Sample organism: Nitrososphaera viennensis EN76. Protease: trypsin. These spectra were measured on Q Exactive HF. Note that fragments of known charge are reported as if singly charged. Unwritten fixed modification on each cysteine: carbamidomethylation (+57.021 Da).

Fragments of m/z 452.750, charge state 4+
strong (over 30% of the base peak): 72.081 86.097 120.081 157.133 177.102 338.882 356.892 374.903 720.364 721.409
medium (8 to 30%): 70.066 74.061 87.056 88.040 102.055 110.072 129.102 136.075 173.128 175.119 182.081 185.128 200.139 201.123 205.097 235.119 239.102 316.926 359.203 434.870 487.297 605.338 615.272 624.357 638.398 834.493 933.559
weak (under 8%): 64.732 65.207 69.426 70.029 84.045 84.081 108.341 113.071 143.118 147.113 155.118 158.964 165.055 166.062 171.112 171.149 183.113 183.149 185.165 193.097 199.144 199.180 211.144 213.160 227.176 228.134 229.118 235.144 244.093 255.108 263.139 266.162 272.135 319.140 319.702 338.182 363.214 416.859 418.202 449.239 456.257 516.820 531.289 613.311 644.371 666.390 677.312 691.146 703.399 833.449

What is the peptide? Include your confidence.
GFNLNETVVLPHKPSR [secure]

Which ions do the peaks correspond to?
70.066 = Imm-P, 72.081 = Imm-V, 74.061 = Imm-T, 84.045 = Imm-E-H2O, 84.081 = Imm-K-NH3, 86.097 = Imm-L/I, 87.056 = Imm-N, 102.055 = Imm-E, 110.072 = Imm-H, 120.081 = Imm-F, 175.119 = y_1, 177.102 = a_2, 205.097 = b_2, 235.144 = y_4-H2O++, 319.140 = b_3, 359.203 = y_3, 363.214 = internal PHK, 487.297 = y_4, 516.820 = y_9++, 624.357 = y_5, 703.399 = y_6-H2O, 721.409 = y_6, 834.493 = y_7, 933.559 = y_8